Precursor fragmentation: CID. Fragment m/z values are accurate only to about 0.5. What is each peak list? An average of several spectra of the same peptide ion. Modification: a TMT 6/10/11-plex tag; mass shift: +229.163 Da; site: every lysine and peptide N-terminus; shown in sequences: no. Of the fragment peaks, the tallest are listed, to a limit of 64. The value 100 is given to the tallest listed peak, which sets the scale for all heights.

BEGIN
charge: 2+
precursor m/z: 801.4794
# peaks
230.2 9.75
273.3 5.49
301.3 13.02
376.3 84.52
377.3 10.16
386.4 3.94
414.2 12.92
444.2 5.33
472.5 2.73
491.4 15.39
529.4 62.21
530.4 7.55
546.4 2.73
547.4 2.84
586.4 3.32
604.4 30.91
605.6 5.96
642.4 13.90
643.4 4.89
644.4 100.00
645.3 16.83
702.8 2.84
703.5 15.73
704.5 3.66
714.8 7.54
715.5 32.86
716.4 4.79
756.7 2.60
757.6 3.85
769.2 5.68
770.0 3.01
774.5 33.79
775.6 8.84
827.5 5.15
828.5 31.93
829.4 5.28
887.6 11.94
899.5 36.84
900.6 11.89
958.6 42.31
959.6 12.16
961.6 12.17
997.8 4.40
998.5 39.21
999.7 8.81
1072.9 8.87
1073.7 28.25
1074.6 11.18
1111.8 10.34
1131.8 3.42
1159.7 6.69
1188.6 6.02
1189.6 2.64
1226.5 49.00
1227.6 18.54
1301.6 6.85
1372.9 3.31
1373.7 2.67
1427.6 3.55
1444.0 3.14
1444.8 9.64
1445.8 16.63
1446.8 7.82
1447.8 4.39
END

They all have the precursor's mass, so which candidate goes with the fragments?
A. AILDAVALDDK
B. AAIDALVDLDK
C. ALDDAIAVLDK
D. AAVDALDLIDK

C, ALDDAIAVLDK.

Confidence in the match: very strong, 99%
Fragment ions: b4 = 644.4 | y1 = 376.3 | b3 = 529.4 | y7 = 958.6 | b8 = 998.5 | b7 = 899.5 | y5 = 774.5 | b5 = 715.5 | b6 = 828.5 | y3 = 604.4 | y8 = 1073.7 | b4 isotope = 645.3 | y4 = 703.5 | y2 = 491.4 | y10-H2O++ = 642.4 | b1 = 301.3 | b2 = 414.2 | y7 isotope = 959.6 | y6 = 887.6 | b7 isotope = 900.6 | y8 isotope = 1074.6 | b9 = 1111.8 | y1 isotope = 377.3 | y5 isotope = 775.6 | b8 isotope = 999.7 | b3 isotope = 530.4 | y9 = 1188.6 | a1 = 273.3 | y6++ = 444.2 | b6 isotope = 829.4 | b5 isotope = 716.4 | a2 = 386.4 | y5-NH3 = 757.6 | y4 isotope = 704.5 | y3-H2O = 586.4 | y9 isotope = 1189.6